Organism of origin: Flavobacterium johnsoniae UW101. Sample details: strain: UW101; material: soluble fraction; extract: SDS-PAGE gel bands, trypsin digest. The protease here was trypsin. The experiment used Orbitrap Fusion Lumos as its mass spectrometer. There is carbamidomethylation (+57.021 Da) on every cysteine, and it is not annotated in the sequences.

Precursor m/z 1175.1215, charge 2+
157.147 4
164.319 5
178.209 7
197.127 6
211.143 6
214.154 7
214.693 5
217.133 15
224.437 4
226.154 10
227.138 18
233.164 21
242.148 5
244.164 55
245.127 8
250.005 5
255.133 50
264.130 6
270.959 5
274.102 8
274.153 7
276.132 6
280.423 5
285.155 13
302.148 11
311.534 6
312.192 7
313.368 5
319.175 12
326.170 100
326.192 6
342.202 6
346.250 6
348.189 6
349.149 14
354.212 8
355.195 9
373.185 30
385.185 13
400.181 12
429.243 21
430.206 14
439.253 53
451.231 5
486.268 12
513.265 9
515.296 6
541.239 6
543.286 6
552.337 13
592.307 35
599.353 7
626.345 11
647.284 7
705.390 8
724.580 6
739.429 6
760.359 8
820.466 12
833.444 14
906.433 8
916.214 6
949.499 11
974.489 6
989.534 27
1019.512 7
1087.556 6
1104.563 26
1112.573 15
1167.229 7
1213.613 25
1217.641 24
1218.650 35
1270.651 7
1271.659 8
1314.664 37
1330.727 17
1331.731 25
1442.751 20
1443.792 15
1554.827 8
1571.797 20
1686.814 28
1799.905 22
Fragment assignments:
226.154  y(2)-H2O
227.138  y(2)-NH3
233.164  a(2)
244.164  y(2)
274.102  int(SEG)
285.155  int(GVQ)
302.148  int(GPF)
342.202  int(LLD)
348.189  b(3)
349.149  int(YGQ)
354.212  y(3)-H2O
355.195  y(3)-NH3
373.185  int(PFQ)
400.181  int(DGVQ)
429.243  y(4)
430.206  int(GPFQ)
486.268  int(PFQL)
592.307  y(5)
599.353  int(PFQLL)
705.390  y(6)
760.359  b(7)-H2O
833.444  y(7)
906.433  b(8)
989.534  y(9)
1019.512  b(9)
1104.563  y(10)
1217.641  y(11)
1218.650  y(11) 13C
1330.727  y(12)
1331.731  y(12) 13C
1554.827  y(14)-NH3
First choice: IFSEGPFQLLLDGVQIYGQPK, probability 0.99
PTMs: none | Monoisotopic mass: 2348.2416 Da | Error: -5.6 ppm | Protein match: Alpha-L-rhamnosidase-like protein Glycoside hydrolase family 78 (Fjoh_4105, A5FCF4) | Residues: 89-109 | Protein's organism: Flavobacterium johnsoniae